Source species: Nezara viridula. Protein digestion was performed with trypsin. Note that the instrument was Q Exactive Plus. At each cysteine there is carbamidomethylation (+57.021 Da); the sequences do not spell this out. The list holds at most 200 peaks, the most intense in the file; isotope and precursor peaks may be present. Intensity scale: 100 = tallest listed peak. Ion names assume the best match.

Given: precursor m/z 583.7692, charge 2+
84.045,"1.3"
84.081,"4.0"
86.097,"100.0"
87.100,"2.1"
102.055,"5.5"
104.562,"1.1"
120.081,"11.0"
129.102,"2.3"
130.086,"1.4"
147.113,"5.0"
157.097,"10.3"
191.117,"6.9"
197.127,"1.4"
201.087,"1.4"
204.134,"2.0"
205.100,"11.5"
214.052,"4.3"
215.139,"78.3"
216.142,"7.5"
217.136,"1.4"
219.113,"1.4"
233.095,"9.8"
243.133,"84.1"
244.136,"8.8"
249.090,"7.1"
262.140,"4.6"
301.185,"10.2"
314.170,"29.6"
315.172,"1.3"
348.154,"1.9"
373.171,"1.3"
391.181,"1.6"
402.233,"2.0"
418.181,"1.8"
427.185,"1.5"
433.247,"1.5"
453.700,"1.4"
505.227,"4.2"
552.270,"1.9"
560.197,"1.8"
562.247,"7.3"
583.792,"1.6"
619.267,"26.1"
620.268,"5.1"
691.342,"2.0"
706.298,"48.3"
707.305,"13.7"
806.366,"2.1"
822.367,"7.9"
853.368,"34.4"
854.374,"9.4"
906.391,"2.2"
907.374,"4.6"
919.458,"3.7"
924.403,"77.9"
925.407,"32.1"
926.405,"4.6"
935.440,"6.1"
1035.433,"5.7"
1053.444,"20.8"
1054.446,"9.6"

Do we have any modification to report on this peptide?
No, none to report.

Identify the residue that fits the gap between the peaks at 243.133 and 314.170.
Taking the difference yields 71.037, in agreement with alanine (A), residue mass 71.037.

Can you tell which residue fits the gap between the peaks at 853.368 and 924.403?
The separation is 71.035, consistent with alanine (A) at residue mass 71.037.

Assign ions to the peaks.
147.113 y(1); 262.140 y(2); 391.181 y(3); 505.227 y(4); 562.247 y(5); 619.267 y(6); 706.298 y(7); 853.368 y(8); 427.185 y(8)^2; 924.403 y(9); 1053.444 y(10); 243.133 b(2); 314.170 b(3); 129.102 y(1)-H2O; 130.086 y(1)-NH3; 373.171 y(3)-H2O; 418.181 y(8)-H2O^2; 906.391 y(9)-H2O; 907.374 y(9)-NH3; 453.700 y(9)-H2O^2; 1035.433 y(10)-H2O; 215.139 a(2); 191.117 int. AF-CO; 201.087 int. EA; 219.113 int. AF; 348.154 int. EAF; 84.045 immonium E-H2O; 84.081 immonium K-NH3; 86.097 immonium L/I; 102.055 immonium E; 120.081 immonium F; 87.100 immonium L/I+i; 216.142 a(2)+i; 244.136 b(2)+i; 315.172 b(3)+i; 620.268 y(6)+i; 707.305 y(7)+i; 854.374 y(8)+i; 925.407 y(9)+i; 926.405 y(9)+2i; 1054.446 y(10)+i

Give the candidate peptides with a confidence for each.
IEAFSGGNEDK
Estimated probability: 99%

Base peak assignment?
The signal at m/z 86.097 corresponds to immonium L/I, namely the immonium ion of leucine or isoleucine.